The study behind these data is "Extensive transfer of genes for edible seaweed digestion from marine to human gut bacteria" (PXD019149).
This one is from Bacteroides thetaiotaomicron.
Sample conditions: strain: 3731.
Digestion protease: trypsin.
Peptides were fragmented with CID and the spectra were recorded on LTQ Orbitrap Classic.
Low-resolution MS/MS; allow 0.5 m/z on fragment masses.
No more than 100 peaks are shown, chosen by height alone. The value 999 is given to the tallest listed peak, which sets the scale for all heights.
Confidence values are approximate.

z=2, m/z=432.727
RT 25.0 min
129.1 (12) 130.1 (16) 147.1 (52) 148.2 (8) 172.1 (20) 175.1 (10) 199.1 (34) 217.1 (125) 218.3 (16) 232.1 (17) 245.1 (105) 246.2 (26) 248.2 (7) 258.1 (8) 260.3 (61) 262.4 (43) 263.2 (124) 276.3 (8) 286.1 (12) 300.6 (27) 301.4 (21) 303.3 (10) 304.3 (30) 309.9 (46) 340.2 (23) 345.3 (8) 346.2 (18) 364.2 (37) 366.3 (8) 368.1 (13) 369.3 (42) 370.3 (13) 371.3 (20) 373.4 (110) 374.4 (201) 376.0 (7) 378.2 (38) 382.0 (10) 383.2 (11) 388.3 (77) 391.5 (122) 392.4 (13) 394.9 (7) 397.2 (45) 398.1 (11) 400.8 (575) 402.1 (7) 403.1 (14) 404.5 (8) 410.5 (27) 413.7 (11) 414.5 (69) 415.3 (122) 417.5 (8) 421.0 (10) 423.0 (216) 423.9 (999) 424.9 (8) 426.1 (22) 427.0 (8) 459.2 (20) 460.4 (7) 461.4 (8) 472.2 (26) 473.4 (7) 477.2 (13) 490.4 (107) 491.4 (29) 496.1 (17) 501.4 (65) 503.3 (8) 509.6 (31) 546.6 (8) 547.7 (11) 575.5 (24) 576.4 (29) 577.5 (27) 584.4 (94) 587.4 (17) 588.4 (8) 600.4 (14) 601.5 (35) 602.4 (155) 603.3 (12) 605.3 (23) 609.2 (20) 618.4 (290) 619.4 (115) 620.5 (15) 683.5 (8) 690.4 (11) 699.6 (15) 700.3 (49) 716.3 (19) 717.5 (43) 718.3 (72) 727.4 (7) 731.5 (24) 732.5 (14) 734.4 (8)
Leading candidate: M(+15.99)DTIQIK, 99%
Molecular formula: C36H65N9O13S
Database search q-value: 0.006
Source protein: Hypoxanthine phosphoribosyltransferase (hpt, A0A0N7IAL7)
Position in protein: 1-7
Measured neutral mass: 863.439 Da
Residues whose order the peaks leave open: none
Peaks accounted for:
147.1  y1
260.3  y2
388.3  y3
501.4  y4
602.4  y5
717.5  y6
263.2  b2
364.2  b3
605.3  b5
718.3  b6
584.4  y5-H2O
245.1  b2-H2O
459.2  b4-H2O
423.9  parent-H2O^2
460.4  b4-H2O+i
603.3  y5+i